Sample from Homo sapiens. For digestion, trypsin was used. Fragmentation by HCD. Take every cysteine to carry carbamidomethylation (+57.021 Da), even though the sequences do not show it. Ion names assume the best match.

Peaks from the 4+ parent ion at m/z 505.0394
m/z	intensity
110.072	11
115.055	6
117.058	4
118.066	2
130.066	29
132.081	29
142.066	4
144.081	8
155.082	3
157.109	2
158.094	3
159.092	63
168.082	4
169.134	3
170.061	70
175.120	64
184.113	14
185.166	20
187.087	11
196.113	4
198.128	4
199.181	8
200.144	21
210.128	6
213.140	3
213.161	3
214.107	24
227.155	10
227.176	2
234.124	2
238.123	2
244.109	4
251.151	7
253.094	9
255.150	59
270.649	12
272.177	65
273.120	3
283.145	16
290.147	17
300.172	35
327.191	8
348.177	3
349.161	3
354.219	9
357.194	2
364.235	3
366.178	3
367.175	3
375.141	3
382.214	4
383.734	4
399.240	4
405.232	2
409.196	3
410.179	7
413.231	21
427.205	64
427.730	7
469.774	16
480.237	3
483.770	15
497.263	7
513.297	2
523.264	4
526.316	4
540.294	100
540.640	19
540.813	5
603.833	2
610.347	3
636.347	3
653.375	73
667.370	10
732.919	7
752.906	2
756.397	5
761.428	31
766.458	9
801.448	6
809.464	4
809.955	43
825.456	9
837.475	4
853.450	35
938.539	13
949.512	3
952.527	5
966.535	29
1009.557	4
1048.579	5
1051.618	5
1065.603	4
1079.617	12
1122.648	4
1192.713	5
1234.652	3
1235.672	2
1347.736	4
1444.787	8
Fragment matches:
540.294,y4
653.375,y5
272.177,a2
175.120,y1
427.205,y3
159.092,Imm-W
809.955,y13^2
300.172,b2
761.428,y12^2
214.107,y3^2
185.166,LV-CO internal
290.147,y2
270.649,y4^2
110.072,Imm-H
667.370,PGWRLG internal
253.094,HD internal
766.458,y6
199.181,IL-CO internal
327.191,y5^2
251.151,IH internal
732.919,y11^2
497.263,PGWR internal
410.179,y3-NH3
801.448,y13-NH3^2
1048.579,b9-NH3
399.240,b3
523.264,y4-NH3
1009.557,y8
244.109,GW internal
1065.603,b9
1347.736,b11-NH3
383.734,y6^2
1122.648,y9
273.120,y2-NH3
213.161,LV internal
364.235,LIH internal
366.178,IHD internal
636.347,y5-NH3
1234.652,b10-NH3
610.347,PGWRL internal
409.196,y3-H2O
155.082,PG internal
158.094,y1-NH3
227.176,IL internal
357.194,LGW internal
513.297,GWRL internal
157.109,y1-H2O
Candidate: WLVPGWRLGWILIHDR, probability 99%
Mods: none; Molecular formula: C99H145N27O19; Monoisotopic mass: 2016.1210 Da; Bond coverage: 13 of 15; Taxon: Homo sapiens; Precursor neutral mass: 2016.128 Da; Stretches of unproven order: W1-L2, W6-R7